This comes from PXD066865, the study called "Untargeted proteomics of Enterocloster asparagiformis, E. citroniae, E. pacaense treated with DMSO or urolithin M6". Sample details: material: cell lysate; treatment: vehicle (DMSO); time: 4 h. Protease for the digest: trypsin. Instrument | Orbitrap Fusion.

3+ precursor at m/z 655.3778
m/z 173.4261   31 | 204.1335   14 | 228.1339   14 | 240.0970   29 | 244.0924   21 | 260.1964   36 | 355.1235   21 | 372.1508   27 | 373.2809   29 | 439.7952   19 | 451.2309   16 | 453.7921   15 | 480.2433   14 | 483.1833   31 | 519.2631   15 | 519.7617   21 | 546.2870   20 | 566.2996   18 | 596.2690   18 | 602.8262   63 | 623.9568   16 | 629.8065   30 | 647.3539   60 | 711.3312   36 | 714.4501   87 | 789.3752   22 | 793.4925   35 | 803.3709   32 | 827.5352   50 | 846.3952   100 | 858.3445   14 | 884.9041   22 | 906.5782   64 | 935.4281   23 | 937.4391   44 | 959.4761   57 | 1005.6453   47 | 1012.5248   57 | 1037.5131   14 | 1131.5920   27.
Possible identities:
#1 LNLKGPIGLVIGNEGEGVGK - 0.90
Theoretical neutral mass: 1963.1102 Da
Precursor error: +0.7 ppm
Matched intensity: 32%
Cleavages seen: 8 of 19
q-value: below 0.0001
From protein: RNA methyltransferase, TrmH family, group 3 (CLOSTASPAR_01706, C0CXI3)
Organism: [Clostridium] asparagiforme
Neutral mass: 1963.112 Da
Assignments:
  204.1335 y(2)
  228.1339 b(2)
  244.0924 internal-GEG
  453.7921 b(9)^2+
  480.2433 y(10)^2+
  546.2870 y(6)
  789.3752 y(8)
  793.4925 b(8)
  846.3952 y(9)
  906.5782 b(9)
  959.4761 y(10)
  1005.6453 b(10)